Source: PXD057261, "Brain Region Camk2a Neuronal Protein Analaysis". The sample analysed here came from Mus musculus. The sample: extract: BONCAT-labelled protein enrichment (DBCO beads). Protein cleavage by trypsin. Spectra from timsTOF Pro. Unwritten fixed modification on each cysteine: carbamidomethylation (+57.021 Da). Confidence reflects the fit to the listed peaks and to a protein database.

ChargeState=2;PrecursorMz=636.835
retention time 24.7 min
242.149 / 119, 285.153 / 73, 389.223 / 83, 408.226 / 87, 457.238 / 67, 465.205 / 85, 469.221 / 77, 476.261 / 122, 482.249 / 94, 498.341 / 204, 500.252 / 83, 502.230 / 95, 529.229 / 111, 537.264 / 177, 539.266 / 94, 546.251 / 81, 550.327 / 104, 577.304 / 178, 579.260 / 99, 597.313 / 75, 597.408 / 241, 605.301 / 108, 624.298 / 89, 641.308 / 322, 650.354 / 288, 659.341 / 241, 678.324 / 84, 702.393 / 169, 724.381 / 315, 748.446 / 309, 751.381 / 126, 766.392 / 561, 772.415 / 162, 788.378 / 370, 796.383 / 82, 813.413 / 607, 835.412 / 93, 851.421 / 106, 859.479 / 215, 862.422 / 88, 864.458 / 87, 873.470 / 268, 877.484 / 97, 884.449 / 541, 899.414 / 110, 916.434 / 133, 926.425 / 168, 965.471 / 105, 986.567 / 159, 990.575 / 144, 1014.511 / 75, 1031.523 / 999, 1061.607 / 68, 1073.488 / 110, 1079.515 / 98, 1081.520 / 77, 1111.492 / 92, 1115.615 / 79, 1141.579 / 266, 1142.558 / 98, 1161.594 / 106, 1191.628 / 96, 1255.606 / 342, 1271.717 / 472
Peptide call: LQFAYLENFK [confident]
Backbone bonds with an ion: 6 of 9 | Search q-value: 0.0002 | Stretches of unproven order: L1-Q2, N8-K10
Fragment matches: b2 at 242.15 | b3 at 389.22 | y3 at 408.23 | y4 at 537.26 | b5-H2O at 605.30 | y5 at 650.35 | y6-NH3 at 796.38 | y6 at 813.41 | y7 at 884.45 | y8-NH3 at 1014.51 | y8 at 1031.52 | y9-H2O at 1141.58 | y9-NH3 at 1142.56